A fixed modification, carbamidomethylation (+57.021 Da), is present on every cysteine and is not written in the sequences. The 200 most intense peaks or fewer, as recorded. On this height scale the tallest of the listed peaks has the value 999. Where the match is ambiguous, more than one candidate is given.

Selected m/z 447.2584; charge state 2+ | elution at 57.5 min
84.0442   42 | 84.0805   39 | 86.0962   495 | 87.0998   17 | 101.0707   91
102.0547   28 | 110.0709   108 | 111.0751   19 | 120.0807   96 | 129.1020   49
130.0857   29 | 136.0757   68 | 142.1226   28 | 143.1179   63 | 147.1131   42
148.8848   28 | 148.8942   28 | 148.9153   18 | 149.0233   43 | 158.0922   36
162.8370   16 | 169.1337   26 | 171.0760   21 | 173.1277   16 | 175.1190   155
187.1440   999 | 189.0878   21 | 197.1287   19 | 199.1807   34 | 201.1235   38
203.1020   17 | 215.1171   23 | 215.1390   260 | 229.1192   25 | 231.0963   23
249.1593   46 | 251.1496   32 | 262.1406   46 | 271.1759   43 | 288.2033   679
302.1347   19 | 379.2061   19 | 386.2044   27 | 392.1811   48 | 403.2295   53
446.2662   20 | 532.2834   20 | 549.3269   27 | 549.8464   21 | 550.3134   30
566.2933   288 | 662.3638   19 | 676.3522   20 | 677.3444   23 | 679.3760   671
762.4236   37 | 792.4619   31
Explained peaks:
m/z 175.1190: y1
m/z 288.2033: y2
m/z 403.2295: y3
m/z 566.2933: y4
m/z 679.3760: y5
m/z 792.4619: y6
m/z 215.1390: b2
m/z 158.0922: y1-NH3
m/z 271.1759: y2-NH3
m/z 386.2044: y3-NH3
m/z 197.1287: b2-H2O
m/z 187.1440: a2
m/z 201.1235: internal-DL-CO
m/z 229.1192: internal-DL
m/z 392.1811: internal-IYD
m/z 86.0962: Imm-L/I
m/z 136.0757: Imm-Y
m/z 87.0998: Imm-L/I 13C
Likeliest peptide: TLIYDLR
Match probability: 99%
Close rivals: none close
Mods: none
Theoretical neutral mass: 892.5018 Da
Backbone bonds with an ion: 6 of 6
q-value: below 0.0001
Source protein: Glycerophosphodiester phosphodiesterase family protein (TGME49_263270, S8F860)
Protein positions: 682-688

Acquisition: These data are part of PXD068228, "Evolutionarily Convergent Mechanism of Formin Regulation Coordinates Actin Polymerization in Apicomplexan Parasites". In terms of species, the sample is from Toxoplasma gondii ME49. The digestion used trypsin. For these measurements the instrument was Orbitrap Eclipse.